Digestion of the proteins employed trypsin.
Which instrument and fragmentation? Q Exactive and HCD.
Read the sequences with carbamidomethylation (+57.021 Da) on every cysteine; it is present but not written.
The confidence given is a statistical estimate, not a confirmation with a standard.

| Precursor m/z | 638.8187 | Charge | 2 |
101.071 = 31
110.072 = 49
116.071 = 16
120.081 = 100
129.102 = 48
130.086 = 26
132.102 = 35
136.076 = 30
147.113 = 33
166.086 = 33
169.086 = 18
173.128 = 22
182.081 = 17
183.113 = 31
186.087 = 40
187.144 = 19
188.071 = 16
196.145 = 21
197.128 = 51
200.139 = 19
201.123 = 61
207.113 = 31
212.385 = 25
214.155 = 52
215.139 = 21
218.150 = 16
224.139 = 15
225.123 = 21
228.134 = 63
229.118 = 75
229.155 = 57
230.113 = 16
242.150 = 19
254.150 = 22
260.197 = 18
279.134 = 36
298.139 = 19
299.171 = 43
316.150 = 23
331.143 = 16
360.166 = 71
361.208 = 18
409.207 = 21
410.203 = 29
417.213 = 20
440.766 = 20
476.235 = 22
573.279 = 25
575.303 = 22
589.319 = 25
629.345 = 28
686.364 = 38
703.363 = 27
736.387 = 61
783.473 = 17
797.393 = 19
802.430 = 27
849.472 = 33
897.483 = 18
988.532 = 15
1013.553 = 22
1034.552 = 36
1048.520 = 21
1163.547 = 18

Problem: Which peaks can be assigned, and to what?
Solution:
ion	m/z
imm(Q)	101.071
imm(H)	110.072
imm(F)	120.081
y1	166.086
a2	201.123
b2	229.118
b3-H2O	298.139
b3	316.150
y3	360.166
y5	573.279
y6	686.364
y7-NH3	797.393
y9	1048.520
y10	1163.547

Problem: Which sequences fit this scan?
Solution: IDSFQLNVHGF
Estimated confidence: 99%